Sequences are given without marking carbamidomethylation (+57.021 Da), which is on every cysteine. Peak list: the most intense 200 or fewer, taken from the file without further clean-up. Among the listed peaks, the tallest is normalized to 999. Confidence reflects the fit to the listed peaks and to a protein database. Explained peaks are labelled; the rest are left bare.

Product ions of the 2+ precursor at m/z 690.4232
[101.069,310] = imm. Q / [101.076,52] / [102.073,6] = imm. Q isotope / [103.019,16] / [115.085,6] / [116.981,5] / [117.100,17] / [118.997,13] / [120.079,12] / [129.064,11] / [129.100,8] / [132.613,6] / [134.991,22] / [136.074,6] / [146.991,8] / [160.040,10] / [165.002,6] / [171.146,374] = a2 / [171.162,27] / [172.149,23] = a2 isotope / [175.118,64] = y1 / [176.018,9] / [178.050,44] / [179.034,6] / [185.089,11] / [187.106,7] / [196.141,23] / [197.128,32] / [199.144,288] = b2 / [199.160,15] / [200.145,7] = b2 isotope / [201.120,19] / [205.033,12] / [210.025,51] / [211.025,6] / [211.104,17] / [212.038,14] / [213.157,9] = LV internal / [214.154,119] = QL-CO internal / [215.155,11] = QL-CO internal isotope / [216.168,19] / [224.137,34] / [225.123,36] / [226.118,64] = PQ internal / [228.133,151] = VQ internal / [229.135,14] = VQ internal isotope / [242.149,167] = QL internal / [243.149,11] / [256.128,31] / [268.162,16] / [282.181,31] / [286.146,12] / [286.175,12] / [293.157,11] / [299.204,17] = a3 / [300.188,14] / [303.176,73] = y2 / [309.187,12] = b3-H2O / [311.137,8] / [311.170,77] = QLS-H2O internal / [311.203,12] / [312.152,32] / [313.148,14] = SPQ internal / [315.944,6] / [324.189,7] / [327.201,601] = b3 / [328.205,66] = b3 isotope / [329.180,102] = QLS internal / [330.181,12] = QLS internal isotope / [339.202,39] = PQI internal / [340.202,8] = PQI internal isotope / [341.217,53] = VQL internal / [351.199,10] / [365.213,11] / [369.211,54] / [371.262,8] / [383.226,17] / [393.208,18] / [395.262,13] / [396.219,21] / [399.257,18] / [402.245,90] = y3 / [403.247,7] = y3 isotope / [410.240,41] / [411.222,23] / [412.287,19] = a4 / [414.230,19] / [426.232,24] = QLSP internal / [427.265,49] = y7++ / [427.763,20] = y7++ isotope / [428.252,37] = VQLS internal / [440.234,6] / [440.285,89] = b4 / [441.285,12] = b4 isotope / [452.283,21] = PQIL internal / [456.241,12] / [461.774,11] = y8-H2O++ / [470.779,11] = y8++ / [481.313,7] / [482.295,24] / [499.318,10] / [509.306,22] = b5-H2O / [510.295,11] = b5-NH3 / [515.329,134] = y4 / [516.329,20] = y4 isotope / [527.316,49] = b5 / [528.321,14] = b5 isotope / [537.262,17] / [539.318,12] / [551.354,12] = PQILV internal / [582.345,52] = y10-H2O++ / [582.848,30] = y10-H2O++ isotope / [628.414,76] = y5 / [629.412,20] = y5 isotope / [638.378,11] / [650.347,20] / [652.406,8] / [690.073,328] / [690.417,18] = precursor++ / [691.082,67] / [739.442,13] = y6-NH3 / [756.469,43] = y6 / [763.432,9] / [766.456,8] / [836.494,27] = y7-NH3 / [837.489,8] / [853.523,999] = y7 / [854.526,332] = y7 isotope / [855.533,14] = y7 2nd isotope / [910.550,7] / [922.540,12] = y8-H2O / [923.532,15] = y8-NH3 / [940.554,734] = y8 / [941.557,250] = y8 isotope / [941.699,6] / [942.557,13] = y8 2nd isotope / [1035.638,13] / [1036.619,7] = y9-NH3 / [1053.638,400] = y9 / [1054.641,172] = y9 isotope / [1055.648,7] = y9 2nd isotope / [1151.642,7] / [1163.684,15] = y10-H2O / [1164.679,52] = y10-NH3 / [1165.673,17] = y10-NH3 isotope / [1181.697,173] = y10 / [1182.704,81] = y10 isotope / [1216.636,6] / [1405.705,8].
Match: VVQLSPQILVQR
Match confidence: 0.99
Molecular formula: C62H110N18O17
Monoisotopic mass: 1378.8296 Da
Backbone bonds with an ion: 10 of 11
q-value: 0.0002
Measured neutral mass: 1378.832 Da
Order not shown by the fragments: none

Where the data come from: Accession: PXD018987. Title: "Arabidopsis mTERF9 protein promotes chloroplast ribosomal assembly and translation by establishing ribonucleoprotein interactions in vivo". The material is from Arabidopsis thaliana. The protein sample was treated with trypsin for digestion. MS used: Q Exactive.